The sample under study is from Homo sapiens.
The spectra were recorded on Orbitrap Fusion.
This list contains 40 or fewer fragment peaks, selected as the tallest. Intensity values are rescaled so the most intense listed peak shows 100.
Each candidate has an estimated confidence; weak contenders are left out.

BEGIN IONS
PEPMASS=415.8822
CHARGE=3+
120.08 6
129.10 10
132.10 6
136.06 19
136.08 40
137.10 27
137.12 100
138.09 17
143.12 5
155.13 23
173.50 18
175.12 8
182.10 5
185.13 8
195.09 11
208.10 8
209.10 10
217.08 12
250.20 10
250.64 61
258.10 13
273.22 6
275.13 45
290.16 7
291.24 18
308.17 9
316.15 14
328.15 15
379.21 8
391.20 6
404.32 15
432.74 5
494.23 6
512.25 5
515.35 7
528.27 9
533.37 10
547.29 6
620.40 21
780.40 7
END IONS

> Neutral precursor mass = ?
1244.625 Da, calculated as (m/z − 1.00728) × 3.

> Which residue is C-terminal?
K, that is, lysine.

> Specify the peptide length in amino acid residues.
It contains 10 residues.

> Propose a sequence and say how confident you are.
- HHAS(ph)ISELK(+8)K(+8) (0.98)

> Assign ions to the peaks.
155.13 is y1 | 291.24 is y2 | 404.32 is y3 | 533.37 is y4 | 620.40 is y5 | 275.13 is b2 | 137.12 is y1-H2O | 273.22 is y2-H2O | 515.35 is y4-H2O | 328.15 is b3-H2O | 208.10 is b4-H3PO4²⁺ | 528.27 is b5-H3PO4

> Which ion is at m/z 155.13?
m/z: 155.13 | Ion: y1 | Description: the last residue (K), charge 1+

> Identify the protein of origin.
Protein 4.1 (EPB41, P11171), residues 681 to 690.

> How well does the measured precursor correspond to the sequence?
Since the calculated m/z is 415.8823, the error works out to -0.1 ppm.